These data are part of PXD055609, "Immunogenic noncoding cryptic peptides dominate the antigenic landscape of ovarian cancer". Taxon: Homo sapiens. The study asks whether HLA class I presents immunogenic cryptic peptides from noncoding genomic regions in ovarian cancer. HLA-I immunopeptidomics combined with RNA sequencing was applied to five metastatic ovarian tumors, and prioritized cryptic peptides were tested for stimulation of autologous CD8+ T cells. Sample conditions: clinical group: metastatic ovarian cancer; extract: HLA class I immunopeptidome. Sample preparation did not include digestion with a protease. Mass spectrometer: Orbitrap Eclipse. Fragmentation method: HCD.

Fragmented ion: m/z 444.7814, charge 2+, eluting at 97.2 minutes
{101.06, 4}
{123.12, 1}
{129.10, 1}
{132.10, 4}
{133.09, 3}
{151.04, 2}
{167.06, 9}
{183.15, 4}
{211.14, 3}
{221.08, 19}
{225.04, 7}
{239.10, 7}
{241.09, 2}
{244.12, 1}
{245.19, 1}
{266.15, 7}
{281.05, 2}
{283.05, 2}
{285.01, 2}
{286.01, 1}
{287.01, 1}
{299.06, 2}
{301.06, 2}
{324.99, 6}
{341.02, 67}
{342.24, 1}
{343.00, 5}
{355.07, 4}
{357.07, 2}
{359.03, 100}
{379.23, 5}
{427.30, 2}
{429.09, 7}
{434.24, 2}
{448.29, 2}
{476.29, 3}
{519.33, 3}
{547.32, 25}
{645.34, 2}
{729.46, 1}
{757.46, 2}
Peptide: PAPPLAPLL (confidence 80%); LPAPPAPLL (confidence 10%)
The fragments do not clearly separate these candidates.
Peak annotations, taking the likeliest candidate: 132.10 [y1], 245.19 [y2], 266.15 [b3], 342.24 [y3], 448.29 [a5], 476.29 [b5], 519.33 [a6], 547.32 [b6], 729.46 [a8], 757.46 [b8]